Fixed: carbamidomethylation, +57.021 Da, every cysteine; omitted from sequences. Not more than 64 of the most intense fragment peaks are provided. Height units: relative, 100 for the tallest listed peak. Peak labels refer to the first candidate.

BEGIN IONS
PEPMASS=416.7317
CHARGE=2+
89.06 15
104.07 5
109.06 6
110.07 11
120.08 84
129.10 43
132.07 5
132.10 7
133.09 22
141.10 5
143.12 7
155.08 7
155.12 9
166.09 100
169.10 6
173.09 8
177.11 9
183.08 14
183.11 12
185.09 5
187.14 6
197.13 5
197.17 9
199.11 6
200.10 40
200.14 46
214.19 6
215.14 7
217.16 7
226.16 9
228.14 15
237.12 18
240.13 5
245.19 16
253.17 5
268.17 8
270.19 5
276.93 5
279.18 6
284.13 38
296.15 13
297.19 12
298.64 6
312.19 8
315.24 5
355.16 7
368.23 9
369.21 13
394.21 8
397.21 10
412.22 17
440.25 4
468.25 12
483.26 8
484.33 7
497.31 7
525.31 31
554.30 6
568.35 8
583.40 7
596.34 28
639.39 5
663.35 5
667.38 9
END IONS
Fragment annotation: 166.09 -> y1 +F; 237.12 -> y2 +A; 226.16 -> b2 +KP; 297.19 -> b3 +A; 412.22 -> b4 +D; 525.31 -> b5 +I; 596.34 -> b6 +A; 667.38 -> b7 +A; 279.18 -> b3-H2O; 394.21 -> b4-H2O; 497.31 -> a5; 568.35 -> a6; 639.39 -> a7; 284.13 -> int(PAD); 397.21 -> int(PADI); 468.25 -> int(PADIA); 120.08 -> Imm-F
Best match: KPADIAAF
Reliability: very strong
Chemical formula: C39H61N9O11
Calculated monoisotopic mass: 831.4491 Da
Share of listed intensity explained: 45%
Bond coverage: 6 of 7
Protein match: Putative nudix hydrolase 7 (ndx-7, P91148)
Position in protein: 277-284
Organism: Caenorhabditis elegans
Order taken from the database: K1-P2

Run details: The analysed material came from Caenorhabditis elegans. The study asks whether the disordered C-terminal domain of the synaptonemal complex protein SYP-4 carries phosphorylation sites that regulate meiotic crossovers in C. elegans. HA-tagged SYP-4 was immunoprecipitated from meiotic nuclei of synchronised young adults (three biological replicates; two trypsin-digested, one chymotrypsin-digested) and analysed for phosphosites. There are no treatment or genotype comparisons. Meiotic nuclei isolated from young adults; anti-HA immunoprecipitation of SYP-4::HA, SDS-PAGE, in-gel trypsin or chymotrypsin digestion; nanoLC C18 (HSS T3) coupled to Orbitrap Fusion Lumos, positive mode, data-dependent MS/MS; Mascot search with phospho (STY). Recorded for this sample: strain: syp-4::ha(ie29); gfp::cosa-1(meIs8); genotype: HA-tagged SYP-4, GFP-tagged COSA-1; material: meiotic nuclei from germline; time: young adult (48 hours after L1); medium: peptone-enriched nematode growth medium with E. coli OP50; treatment: bait: anti-HA antibody (SYP-4::HA); extract: anti-HA immunoprecipitation, in-gel digestion. Proteins were digested with chymotrypsin.